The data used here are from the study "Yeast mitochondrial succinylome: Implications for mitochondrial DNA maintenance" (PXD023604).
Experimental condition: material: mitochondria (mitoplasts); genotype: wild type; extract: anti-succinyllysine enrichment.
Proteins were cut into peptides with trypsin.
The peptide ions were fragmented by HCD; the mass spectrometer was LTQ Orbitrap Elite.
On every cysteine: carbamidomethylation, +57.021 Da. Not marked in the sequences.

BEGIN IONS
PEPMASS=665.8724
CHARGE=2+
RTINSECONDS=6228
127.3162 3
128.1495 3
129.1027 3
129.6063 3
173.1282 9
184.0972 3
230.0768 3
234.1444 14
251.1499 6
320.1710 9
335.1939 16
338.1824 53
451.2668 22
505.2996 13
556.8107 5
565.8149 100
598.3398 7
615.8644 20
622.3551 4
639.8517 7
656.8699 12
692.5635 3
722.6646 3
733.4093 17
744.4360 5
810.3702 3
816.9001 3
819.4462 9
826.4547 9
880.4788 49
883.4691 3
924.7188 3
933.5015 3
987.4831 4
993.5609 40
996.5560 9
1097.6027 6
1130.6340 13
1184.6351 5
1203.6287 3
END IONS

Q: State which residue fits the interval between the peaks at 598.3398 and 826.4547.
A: Gap: 228.1149 | Match: lysine (K) with succinylation | Residue mass: 228.1110

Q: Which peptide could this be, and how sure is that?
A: SLHIFK(+100.02)GLTSK
Conf.: 90%
Not ruled out: -

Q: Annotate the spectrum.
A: 234.1444: y2 +SK, 335.1939: y3 +T, 505.2996: y5 +GL, 733.4093: y6 +K(+100.02), 880.4788: y7 +F, 993.5609: y8 +I, 1130.6340: y9 +H, 565.8149: y9^2, 622.3551: y10^2 +L, 338.1824: b3 +SLH, 451.2668: b4 +I, 598.3398: b5 +F, 826.4547: b6 +K(+100.02), 883.4691: b7 +G, 996.5560: b8 +L, 1097.6027: b9 +T, 1184.6351: b10 +S, 129.1027: y1-18, 556.8107: y9-18^2, 320.1710: b3-18, 173.1282: a2, 656.8699: precursor-18^2, 251.1499: int LH